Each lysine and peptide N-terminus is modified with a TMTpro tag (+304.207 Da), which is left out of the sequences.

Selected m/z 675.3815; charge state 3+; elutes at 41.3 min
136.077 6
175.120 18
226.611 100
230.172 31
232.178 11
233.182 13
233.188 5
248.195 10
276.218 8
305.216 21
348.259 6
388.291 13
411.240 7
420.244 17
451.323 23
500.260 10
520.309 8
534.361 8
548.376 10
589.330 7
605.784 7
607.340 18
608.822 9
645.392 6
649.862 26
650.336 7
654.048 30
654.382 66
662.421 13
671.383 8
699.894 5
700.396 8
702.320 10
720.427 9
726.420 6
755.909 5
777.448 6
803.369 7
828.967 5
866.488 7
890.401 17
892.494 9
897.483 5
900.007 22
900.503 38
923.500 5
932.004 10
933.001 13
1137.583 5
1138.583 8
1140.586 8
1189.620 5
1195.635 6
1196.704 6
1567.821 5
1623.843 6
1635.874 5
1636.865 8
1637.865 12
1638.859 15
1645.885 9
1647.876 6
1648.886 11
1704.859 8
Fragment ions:
451.323	y1 +K
726.420	y3 +QM(+15.99)
420.244	b1 +D
650.336	b3 +TE
649.862	b6++ +KTD
534.361	y2-CH4SO
662.421	y3-CH4SO
777.448	y4-CH4SO
654.048	parent-CH4SO+++
305.216	cleaved tag
654.382	parent-CH4SO+++ isotope
ID: DTEKTDQM(+15.99)K [0.90]
Precursor error: +7.4 ppm | Matched intensity: 27% | Cleavages seen: 4 of 8 | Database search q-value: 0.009 | Organism: Mus musculus | Order not shown by the fragments: T2-E3, K4-D6, Q7-M8

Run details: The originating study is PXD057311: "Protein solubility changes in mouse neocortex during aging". This one is from Mus musculus. Sample conditions: run type: fraction series; material: neocortex; fraction: basic pH fraction 64. The proteins were cleaved with trypsin. Spectra were recorded on Orbitrap Exploris 480 using HCD fragmentation.